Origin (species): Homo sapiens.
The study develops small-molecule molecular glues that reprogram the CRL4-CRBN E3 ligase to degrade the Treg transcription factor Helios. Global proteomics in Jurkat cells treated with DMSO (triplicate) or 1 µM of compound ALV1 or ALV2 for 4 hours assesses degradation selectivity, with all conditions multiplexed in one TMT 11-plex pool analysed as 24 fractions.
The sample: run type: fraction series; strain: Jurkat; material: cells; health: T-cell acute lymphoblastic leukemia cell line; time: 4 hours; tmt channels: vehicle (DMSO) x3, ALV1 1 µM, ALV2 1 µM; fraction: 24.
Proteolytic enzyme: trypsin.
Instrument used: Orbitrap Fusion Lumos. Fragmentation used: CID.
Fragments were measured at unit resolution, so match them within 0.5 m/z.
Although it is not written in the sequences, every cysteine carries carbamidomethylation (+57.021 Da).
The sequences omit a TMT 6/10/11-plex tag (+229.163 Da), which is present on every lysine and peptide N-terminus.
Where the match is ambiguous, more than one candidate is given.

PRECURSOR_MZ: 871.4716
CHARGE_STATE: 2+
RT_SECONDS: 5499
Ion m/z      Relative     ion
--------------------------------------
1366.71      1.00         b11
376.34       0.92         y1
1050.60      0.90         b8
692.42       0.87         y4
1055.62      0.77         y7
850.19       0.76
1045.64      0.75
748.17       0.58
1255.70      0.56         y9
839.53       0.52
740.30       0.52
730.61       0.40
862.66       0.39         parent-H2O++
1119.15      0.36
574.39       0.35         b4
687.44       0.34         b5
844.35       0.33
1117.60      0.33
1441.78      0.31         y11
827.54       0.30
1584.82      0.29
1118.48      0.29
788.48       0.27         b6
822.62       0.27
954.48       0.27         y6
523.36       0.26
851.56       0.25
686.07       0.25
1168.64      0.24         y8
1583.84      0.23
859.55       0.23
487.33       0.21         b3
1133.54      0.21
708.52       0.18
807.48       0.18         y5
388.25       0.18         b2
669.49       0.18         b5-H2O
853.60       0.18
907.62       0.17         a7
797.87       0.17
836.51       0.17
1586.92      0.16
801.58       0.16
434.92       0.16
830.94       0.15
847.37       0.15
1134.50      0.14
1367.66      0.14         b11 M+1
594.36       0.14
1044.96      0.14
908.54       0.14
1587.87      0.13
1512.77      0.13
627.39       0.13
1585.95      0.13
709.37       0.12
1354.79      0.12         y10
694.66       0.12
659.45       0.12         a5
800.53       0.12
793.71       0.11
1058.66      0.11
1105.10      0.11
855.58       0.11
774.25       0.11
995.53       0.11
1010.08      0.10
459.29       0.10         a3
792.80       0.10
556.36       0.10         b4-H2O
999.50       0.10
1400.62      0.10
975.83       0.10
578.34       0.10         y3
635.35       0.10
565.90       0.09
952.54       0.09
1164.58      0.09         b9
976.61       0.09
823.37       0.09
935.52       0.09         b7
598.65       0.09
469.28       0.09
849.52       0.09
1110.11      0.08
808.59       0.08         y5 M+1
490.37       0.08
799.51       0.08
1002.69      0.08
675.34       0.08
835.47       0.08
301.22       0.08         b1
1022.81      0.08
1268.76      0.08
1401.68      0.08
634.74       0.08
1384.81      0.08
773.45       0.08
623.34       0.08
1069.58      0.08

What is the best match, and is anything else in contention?
ASVSITFDNSDK
Reliability: secure
Also possible: nothing close

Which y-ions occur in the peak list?
y1, y3, y4, y5, y6, y7, y8, y9, y10 and y11.